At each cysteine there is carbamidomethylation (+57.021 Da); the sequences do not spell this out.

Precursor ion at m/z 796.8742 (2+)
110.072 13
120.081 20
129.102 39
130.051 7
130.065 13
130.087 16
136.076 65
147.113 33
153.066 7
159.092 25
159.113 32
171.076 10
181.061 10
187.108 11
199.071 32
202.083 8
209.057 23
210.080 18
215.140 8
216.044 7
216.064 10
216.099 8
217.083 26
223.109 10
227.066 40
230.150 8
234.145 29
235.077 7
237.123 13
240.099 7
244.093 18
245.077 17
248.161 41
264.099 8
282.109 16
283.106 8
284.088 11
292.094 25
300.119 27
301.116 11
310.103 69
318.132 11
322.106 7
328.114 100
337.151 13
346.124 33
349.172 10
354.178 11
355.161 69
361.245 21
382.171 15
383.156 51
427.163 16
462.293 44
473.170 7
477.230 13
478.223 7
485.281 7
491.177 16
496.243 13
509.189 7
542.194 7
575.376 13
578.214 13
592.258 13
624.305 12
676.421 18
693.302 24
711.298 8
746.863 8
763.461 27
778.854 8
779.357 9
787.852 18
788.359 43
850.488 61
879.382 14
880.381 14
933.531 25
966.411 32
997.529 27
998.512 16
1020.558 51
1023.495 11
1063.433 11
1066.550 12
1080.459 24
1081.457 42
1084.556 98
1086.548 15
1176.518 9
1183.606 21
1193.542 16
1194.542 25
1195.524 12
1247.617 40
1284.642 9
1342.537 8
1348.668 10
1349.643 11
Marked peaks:
y1	147.113
y2	248.161
y3	361.245
y4	462.293
y5	575.376
y6	676.421
y7	763.461
y8	850.488
y9	997.529
y10	1084.556
y11	1247.617
y12	1348.668
b2	245.077
b3	346.124
b4	509.189
y1-H2O	129.102
y1-NH3	130.087
y2-H2O	230.150
y9-CH4SO	933.531
y10-CH4SO	1020.558
y10-H2O	1066.550
b2-H2O	227.066
b3-H2O	328.114
b4-H2O	491.177
b5-H2O	578.214
a1	130.051
a2	217.083
a3	318.132
parent-NH3^2	788.359
TL internal	215.140
SM[Oxidation] internal	235.077
SM[Oxidation]S internal	322.106
Y immonium	136.076
Plausible peptides:
1. [Acetyl]-DSTYSM[Oxidation]SSTLTLTK, probability 0.85
PTMs: acetylation on the N-terminus and oxidation on M6
Monoisotopic mass: 1591.7287 Da
Share of listed intensity explained: 47%
Cleavages seen: 12 of 13

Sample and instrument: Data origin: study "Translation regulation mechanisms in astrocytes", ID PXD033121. The sample was prepared from Mus musculus. Protein digestion was performed with trypsin. Fragmentation was carried out by HCD, with Q Exactive HF as the instrument.